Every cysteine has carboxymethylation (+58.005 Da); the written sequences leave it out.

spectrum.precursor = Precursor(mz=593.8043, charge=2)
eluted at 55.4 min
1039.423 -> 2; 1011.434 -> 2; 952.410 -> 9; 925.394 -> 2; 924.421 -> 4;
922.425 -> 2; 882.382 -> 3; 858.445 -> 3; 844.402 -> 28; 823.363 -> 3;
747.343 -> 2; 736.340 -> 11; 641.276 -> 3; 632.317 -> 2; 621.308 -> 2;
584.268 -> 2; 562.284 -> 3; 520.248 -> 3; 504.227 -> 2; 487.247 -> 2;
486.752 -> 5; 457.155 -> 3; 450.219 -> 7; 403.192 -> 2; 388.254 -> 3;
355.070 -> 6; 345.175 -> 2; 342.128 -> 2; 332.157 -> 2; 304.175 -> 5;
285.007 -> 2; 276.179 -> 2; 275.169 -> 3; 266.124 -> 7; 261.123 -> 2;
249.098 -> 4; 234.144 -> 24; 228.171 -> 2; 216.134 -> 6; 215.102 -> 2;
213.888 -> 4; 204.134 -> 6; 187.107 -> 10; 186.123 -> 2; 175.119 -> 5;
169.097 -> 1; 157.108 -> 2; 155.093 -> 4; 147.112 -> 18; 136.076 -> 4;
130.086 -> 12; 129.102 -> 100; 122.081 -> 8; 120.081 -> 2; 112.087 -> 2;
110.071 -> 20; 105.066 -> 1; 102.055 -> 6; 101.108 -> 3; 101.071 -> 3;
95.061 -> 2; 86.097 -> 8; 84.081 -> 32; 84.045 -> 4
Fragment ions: y1-H2O = 129.102, immonium K-NH3 = 84.081, y8 = 844.402, y1 = 147.112, y1-NH3 = 130.086, a2 = 187.107, immonium L/I = 86.097, y2 = 204.134, immonium E = 102.055, y9^2+ = 486.752, immonium E-H2O = 84.045, PDED internal = 457.155, y4 = 388.254, y3 = 275.169, immonium K = 101.108, PDEDLA internal = 641.276, y6 = 632.317, y2-H2O = 186.123, PDE internal = 342.128, b2 = 215.102, y7 = 747.343
Sequence: DVKPDEDLAGK (99%)
Modifications: none
Calculated mass: 1185.5877 Da
Cleavages seen: 8 of 10
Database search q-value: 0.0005
Stretches of unproven order: D1-V2, E6-D7

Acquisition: Organisms in this study: Callithrix jacchus and Mus musculus. Experimental condition: health: normal; time: adult; extract: postsynaptic density fraction. Peptides were produced with trypsin as the protease. Note that the data were acquired on Q Exactive HF-X with HCD fragmentation.